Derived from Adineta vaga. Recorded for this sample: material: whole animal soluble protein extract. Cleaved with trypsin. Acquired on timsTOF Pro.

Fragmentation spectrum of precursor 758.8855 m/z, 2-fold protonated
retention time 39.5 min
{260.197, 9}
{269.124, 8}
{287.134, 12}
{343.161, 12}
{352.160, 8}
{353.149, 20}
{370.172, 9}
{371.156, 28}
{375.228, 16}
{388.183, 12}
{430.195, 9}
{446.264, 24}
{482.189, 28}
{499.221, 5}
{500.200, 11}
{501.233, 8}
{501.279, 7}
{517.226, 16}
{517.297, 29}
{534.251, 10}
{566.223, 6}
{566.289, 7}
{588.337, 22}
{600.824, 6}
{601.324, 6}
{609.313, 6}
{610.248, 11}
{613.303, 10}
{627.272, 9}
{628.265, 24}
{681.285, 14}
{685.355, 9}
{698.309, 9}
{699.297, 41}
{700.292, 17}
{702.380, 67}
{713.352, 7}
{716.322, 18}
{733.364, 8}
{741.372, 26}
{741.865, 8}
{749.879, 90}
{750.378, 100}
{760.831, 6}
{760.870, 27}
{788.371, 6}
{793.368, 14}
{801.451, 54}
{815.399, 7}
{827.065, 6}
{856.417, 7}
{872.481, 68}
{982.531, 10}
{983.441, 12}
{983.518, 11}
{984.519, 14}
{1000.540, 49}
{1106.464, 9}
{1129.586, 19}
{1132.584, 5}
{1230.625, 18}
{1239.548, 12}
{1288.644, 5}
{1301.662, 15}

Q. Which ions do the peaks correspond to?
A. y2 260.197 | y3 375.228 | y4 446.264 | y5 517.297 | y6 588.337 | y7 702.380 | y8 801.451 | y9 872.481 | y10 1000.540 | y11 1129.586 | y12 1230.625 | y13 1301.662 | b3 287.134 | b4 388.183 | b5 517.226 | b7 716.322 | b8 815.399 | y7-NH3 685.355 | y10-H2O 982.531 | y10-NH3 983.518 | b3-H2O 269.124 | b4-H2O 370.172 | b4-NH3 371.156 | b5-H2O 499.221 | b5-NH3 500.200 | b6-H2O 627.272 | b6-NH3 628.265 | b7-H2O 698.309 | b7-NH3 699.297 | b10-NH3 983.441 | b13-H2O 1239.548 | p-H2O++ 749.879 | p-NH3++ 750.378 | int(ATEQ) 430.195 | y10-NH3 13C 984.519

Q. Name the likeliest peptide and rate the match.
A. QSATEQAVNAAADLK (confidence 99%)

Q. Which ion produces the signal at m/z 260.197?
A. The ion y2 accounts for m/z 260.197: the last 2 residues (LK), charge 1+.

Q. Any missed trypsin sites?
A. No missed sites.

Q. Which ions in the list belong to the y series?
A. y2, y3, y4, y5, y6, y7, y8, y9, y10, y11, y12 and y13.

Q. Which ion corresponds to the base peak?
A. m/z 750.378, ion p-NH3++, the whole peptide after loss of ammonia.